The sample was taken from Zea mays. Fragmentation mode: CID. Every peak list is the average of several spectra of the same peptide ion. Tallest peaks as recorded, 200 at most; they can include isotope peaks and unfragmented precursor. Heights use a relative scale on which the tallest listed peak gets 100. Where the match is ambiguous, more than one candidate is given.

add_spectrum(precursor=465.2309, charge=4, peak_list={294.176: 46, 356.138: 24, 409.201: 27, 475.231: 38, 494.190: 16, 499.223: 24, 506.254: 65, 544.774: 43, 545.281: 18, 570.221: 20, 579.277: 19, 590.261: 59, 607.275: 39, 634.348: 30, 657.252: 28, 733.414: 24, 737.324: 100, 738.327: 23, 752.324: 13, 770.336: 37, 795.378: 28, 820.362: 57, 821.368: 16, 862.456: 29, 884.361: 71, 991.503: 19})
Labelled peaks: y2 +FK at 294.176; y3 +D at 409.201; y4 +P at 506.254; y5 +K at 634.348; y6 +V at 733.414; y7 +E at 862.456; y8 +E at 991.503; y9^2 +P at 544.774; b5 at 570.221; b6 +S at 657.252; b7 +L at 770.336; b7-H2O at 752.324; internal PEE at 356.138; y9^2 isotope at 545.281
Likeliest peptide: YGPHDSLPEEVKPDFK (prob. 0.99)
Modifications: none
Chemical formula: C85H124N20O27
Intensity explained: 46%
Bonds covered: 10 of 15
Residues whose order the peaks leave open: Y1-D5, F15-K16